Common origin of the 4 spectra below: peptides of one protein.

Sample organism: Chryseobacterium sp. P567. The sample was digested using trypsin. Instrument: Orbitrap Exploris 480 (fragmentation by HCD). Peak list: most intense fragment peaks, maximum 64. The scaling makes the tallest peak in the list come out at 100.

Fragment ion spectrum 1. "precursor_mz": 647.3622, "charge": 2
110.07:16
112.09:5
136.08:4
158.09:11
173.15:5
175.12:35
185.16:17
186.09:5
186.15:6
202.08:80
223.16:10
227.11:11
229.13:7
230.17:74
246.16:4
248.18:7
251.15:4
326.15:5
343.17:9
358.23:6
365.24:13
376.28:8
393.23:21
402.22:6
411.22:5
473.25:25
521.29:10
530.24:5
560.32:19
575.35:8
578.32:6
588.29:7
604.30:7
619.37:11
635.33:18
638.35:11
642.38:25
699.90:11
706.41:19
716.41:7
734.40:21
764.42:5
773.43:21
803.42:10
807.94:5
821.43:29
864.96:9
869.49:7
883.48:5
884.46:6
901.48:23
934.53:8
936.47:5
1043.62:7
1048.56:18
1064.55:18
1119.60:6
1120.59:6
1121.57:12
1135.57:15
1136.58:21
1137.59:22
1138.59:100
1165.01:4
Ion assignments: 175.12 (y1 +R), 246.16 (y2 +A), 716.41 (y7), 773.43 (y8 +G), 901.48 (y9 +Q), 393.23 (b1 +(tmt)-Y), 521.29 (b2 +Q), 578.32 (b3 +G), 635.33 (b4 +G), 734.40 (b5 +V), 821.43 (b6 +S), 934.53 (b7 +L), 1048.56 (b8 +N), 1119.60 (b9 +A), 158.09 (y1-NH3), 229.13 (y2-NH3), 343.17 (y3-NH3), 883.48 (y9-H2O), 884.46 (y9-NH3), 803.42 (b6-H2O), 365.24 (a1), 706.41 (a5), 638.35 (prec-H2O^2), 112.09 (imm. R-NH3), 136.08 (imm. Y), 230.17 (whole tag), 1120.59 (b9 iso1)
Sequence: (tmt)-YQGGVSLNAR, very high

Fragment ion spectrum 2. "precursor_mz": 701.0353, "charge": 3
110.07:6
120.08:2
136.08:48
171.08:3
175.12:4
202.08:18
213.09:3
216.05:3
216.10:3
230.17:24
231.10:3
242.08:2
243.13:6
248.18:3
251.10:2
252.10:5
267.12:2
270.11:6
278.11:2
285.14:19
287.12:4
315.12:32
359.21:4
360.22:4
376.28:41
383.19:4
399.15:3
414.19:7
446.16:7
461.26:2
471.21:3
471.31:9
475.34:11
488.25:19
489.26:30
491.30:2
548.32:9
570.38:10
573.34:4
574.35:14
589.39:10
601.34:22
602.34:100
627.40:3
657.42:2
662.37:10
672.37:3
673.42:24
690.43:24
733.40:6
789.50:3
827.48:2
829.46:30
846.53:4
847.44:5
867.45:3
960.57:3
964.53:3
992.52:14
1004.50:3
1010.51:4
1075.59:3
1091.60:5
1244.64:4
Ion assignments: 376.28 (y1 +K(tmt)), 491.30 (y2 +D), 548.32 (y3 +G), 662.37 (y4 +N), 733.40 (y5 +A), 847.44 (y6 +N), 1010.51 (y7 +Y), 471.31 (b3 +(tmt)-GAL), 570.38 (b4 +V), 627.40 (b5 +G), 829.46 (b7 +SD), 992.52 (b8 +Y), 1091.60 (b9 +V), 964.53 (a8), 136.08 (imm. Y), 230.17 (whole tag)
Sequence: (tmt)-GALVGSDYVYNANGDK(tmt), very high

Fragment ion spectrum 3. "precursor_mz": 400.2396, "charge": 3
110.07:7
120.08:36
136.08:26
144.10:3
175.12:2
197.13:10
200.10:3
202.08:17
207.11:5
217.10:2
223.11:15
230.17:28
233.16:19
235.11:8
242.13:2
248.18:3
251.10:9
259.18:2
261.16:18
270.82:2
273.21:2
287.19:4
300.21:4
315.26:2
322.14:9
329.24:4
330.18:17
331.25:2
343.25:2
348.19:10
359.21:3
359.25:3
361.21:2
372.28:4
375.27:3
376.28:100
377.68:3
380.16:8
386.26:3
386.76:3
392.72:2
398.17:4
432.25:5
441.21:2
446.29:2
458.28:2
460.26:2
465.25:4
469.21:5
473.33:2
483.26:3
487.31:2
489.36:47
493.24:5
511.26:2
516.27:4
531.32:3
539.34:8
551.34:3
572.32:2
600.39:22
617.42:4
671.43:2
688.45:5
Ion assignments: 376.28 (y1 +K(tmt)), 489.36 (y2 +L), 617.42 (y3 +Q), 688.45 (y4 +A), 261.16 (b2 +IF), 348.19 (b3 +S), 511.26 (b4 +Y), 359.25 (y1-NH3), 600.39 (y3-NH3), 671.43 (y4-NH3), 330.18 (b3-H2O), 493.24 (b4-H2O), 233.16 (a2), 483.26 (a4), 200.10 (int AQ), 207.11 (int FS-CO), 217.10 (int FS-H2O), 223.11 (int SY-CO), 235.11 (int FS), 251.10 (int SY), 322.14 (int SYA), 380.16 (int FSY-H2O), 398.17 (int FSY), 469.21 (int FSYA), 120.08 (imm. F), 136.08 (imm. Y), 230.17 (whole tag)
Sequence: IFSYAQLK(tmt), very high

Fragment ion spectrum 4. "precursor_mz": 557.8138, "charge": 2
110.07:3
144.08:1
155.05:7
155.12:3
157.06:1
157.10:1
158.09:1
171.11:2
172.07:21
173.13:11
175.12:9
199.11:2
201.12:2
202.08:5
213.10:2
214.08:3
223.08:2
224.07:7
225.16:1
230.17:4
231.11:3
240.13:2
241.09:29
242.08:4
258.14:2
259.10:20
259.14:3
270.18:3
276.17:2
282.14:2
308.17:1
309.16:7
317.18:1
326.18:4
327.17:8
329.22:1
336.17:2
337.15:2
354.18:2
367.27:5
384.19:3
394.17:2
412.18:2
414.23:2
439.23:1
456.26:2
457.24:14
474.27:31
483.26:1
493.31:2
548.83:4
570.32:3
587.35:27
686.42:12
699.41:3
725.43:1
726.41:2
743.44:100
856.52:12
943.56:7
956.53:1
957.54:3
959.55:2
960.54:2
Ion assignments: 175.12 (y1 +R), 276.17 (y2 +T), 474.27 (y4 +PT), 587.35 (y5 +L), 686.42 (y6 +V), 743.44 (y7 +G), 856.52 (y8 +I), 943.56 (y9 +S), 172.07 (b2 +GN), 259.10 (b3 +S), 158.09 (y1-NH3), 259.14 (y2-NH3), 456.26 (y4-H2O), 457.24 (y4-NH3), 570.32 (y5-NH3), 725.43 (y7-H2O), 726.41 (y7-NH3), 155.05 (b2-NH3), 241.09 (b3-H2O), 242.08 (b3-NH3), 354.18 (b4-H2O), 412.18 (b5-NH3), 144.08 (a2), 231.11 (a3), 157.10 (int GV), 171.11 (int IG), 173.13 (int SI-CO), 199.11 (int PT), 201.12 (int SI), 240.13 (int SIG-H2O), 258.14 (int SIG), 270.18 (int IGV)
Sequence: GNSIGVLPTTR, very high

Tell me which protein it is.
SusC/RagA family TonB-linked outer membrane protein (AOB46_06790, A0A0N0IX52, Chryseobacterium indologenes).

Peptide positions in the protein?
IFSYAQLK (418-425), YQGGVSLNAR (756-765), GALVGSDYVYNANGDK (771-786), GNSIGVLPTTR (962-972).

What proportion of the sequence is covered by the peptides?
45 of 982 residues (5%).